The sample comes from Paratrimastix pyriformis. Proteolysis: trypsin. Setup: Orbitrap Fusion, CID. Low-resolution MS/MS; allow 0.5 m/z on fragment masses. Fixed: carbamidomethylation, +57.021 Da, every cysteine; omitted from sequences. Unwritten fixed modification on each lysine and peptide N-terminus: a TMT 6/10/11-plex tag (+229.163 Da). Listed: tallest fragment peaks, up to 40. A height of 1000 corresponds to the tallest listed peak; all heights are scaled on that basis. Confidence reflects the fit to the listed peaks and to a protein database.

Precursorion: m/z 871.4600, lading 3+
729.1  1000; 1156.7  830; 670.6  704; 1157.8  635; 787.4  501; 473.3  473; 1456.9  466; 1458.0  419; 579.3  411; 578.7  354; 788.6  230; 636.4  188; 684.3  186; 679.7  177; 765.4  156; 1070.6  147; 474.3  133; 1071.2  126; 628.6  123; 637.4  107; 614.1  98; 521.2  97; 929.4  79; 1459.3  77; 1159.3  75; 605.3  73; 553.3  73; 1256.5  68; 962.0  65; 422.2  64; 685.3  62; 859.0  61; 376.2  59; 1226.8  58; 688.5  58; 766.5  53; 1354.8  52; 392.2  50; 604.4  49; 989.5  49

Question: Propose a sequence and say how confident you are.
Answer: SGQWVPWSSLVPMYEYPK (0.99)

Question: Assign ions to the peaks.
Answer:
ion	m/z
y1	376.2
y2	473.3
y3	636.4
y4	765.4
y7	1156.7
y8²⁺	628.6
b4	688.5
b5	787.4
b10²⁺	679.7
b11	1456.9
b11²⁺	729.1
b9-H2O	1226.8
b9-H2O²⁺	614.1
b10-H2O²⁺	670.6
y7²⁺ or b8²⁺	579.3
b7 or b16²⁺	1070.6
y4 M+1	766.5
b5 M+1	788.6
y7 M+1	1157.8
b11 M+1	1458.0

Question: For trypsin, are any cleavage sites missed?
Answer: No missed cleavages.